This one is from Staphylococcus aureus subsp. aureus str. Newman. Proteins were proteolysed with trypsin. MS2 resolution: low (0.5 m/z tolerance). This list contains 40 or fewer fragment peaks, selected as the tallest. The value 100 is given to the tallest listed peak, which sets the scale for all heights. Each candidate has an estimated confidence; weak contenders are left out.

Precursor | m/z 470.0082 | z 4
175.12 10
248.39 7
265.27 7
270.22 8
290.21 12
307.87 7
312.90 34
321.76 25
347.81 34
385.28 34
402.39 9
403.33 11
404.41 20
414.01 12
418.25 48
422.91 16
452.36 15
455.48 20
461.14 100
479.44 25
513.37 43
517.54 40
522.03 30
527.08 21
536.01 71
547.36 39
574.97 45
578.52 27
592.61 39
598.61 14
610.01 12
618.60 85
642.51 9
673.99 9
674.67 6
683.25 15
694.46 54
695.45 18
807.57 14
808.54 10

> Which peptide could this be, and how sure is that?
RLDKESDIIIFEKDR, 0.99

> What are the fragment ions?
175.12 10 y1
248.39 7 b4-H2O++
265.27 7 y4-H2O++
270.22 8 b2
290.21 12 y2
307.87 7 y7+++
312.90 34 unassigned
321.76 25 b5++
347.81 34 y5++
385.28 34 b3
402.39 9 unassigned
403.33 11 unassigned
404.41 20 y6++
414.01 12 b7-H2O++
418.25 48 y3
422.91 16 b7++
452.36 15 unassigned
455.48 20 unassigned
461.14 100 y7++
479.44 25 b8++
513.37 43 b4
517.54 40 y8++
522.03 30 unassigned
527.08 21 b9-H2O++
536.01 71 b9++
547.36 39 y4
574.97 45 y9++
578.52 27 unassigned
592.61 39 b10++
598.61 14 unassigned
610.01 12 unassigned
618.60 85 y10++
642.51 9 b5
673.99 9 y11-H2O++
674.67 6 y11-NH3++
683.25 15 y11++
694.46 54 y5
695.45 18 y5 M+1
807.57 14 y6
808.54 10 unassigned

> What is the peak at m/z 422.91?
mz=422.91; ion=b7++; description=the first 7 residues (RLDKESD), charge 2+

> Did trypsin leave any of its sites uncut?
Missed sites: 3, after R1, K4 and K13.